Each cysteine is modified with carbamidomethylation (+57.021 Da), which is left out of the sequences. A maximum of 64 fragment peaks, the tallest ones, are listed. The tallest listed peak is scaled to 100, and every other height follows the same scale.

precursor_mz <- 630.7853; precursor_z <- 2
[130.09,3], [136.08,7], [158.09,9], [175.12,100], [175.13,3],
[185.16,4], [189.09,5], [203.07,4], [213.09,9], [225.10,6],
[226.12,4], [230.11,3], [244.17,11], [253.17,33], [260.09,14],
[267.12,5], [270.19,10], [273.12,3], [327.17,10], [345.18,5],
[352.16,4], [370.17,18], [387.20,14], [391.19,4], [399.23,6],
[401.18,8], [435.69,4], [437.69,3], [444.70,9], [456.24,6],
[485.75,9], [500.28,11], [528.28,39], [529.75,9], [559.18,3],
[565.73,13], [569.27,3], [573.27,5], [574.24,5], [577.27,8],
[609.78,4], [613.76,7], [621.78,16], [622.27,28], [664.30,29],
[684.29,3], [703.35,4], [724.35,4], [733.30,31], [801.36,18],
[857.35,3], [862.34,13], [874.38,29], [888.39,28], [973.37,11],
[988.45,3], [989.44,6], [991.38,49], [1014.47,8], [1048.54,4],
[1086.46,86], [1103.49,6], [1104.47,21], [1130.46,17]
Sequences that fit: {"SN(deam)GLSHSWSER": "98%"}
Elemental formula: C52H77N17O20
Explained intensity: 44%
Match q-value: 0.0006
Organism: Mus musculus
Precursor neutral mass: 1259.556 Da
Order not fixed by the main ion series: S1-N2, S9-E10
Annotation: 158.09 y1-NH3+; 175.12 y1+; 203.07 b2+; 225.10 int(SH); 260.09 b3+; 391.19 y3+; 401.18 y6++; 444.70 y7++; 529.75 y9++; 577.27 y4+; 621.78 prec-H2O++; 622.27 prec-NH3++; 664.30 y5+; 684.29 b7+; 801.36 y6+; 888.39 y7+; 1086.46 b10+

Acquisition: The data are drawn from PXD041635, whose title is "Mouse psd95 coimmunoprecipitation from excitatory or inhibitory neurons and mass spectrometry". The sample is from Mus musculus. Sample conditions: genotype: PSD95-GFP knock-in, Cre in CaMKII excitatory neurons; neuron type: excitatory; extract: GFP nanobody pull-down of PSD95 complexes. Proteins were subjected to digestion with trypsin. Fragment spectra were generated by HCD and measured on LTQ.